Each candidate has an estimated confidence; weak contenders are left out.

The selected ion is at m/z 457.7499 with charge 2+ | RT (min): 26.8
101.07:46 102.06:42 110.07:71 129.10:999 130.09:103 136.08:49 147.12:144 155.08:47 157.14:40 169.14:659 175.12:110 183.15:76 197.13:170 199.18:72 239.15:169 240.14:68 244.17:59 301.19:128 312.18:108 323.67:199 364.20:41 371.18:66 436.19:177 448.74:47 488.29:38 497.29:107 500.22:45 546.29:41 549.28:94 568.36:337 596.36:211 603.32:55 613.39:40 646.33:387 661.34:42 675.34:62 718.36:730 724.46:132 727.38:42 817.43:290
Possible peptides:
1) PVGTC[Carbamidomethyl]VGPK - near certain
Modifications: carbamidomethylation on C5 | Chemical formula: C39H67N11O12S | Share of listed intensity explained: 53% | Peptide ends: one end was not made by the enzyme | Order not shown by the fragments: T4-V6
Assignments: y1-H2O 129.10, y7 718.36, a2 169.14, y8 817.43, b2 197.13, y1 147.12, y3 301.19, y1-NH3 130.09, y2 244.17, prec-H2O++ 448.74, y6 661.34

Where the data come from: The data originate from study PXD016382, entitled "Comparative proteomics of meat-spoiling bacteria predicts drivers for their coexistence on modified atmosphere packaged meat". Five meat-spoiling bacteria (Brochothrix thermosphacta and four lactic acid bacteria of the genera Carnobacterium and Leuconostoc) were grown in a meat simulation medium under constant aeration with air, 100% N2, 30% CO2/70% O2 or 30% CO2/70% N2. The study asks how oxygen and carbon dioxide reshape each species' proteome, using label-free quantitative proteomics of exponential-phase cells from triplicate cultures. Sample details: material: bacterial cells; medium: meat simulation medium; time: exponential growth phase. The digest was prepared with trypsin. Acquisition details: instrument Q Exactive HF-X, fragmentation HCD.